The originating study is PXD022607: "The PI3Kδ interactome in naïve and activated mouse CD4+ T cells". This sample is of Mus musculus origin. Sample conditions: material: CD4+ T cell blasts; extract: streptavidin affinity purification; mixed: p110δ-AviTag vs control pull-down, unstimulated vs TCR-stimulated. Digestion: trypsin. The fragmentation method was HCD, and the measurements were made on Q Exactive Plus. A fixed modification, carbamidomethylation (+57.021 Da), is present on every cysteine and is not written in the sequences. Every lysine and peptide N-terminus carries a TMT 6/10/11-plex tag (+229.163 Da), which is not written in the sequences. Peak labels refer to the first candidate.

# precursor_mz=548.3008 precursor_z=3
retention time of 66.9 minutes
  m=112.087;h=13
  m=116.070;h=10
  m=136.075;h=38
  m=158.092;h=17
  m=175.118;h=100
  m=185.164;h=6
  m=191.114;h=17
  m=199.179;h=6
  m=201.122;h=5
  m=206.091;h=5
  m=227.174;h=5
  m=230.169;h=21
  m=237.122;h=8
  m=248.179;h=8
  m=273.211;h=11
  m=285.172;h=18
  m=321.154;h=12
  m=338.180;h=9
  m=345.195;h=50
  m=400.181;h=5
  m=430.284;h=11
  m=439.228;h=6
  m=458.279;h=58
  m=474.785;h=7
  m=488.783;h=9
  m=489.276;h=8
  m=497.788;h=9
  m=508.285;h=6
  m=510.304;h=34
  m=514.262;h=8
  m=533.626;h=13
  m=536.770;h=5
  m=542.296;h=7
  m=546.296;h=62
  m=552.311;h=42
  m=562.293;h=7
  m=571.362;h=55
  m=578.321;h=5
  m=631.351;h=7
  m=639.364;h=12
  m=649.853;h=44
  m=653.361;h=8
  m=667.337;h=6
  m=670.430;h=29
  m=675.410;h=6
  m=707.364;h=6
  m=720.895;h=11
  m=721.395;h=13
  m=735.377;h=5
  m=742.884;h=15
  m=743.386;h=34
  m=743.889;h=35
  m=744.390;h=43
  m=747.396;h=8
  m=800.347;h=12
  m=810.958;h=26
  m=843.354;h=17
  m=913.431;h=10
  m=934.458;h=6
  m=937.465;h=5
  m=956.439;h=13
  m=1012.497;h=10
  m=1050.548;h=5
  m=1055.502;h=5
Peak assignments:
y1 +R	175.118
y2 +Y	338.180
y3 +T	439.228
y4 +I	552.311
y9(2+)	536.770
y11(2+) +II	649.853
b1 +D	345.195
b2 +I	458.279
b3 +I	571.362
b4 +V	670.430
y1-NH3	158.092
y2-NH3	321.154
y7-NH3	843.354
y8-NH3	956.439
y9-NH3	1055.502
a2	430.284
prec-H2O(3+)	542.296
internal II-CO	199.179
internal II	227.174
imm(R-NH3)	112.087
imm(Y)	136.075
intact tag	230.169
Peptide call: DIIVIGNDITYR and a sodium ion in place of a proton (+21.982 Da), position not fixed by the fragments
Confidence: good, 90%
Source protein: Acetyl-CoA carboxylase 1 (Acaca, Q5SWU9)
Measured neutral mass: 1641.881 Da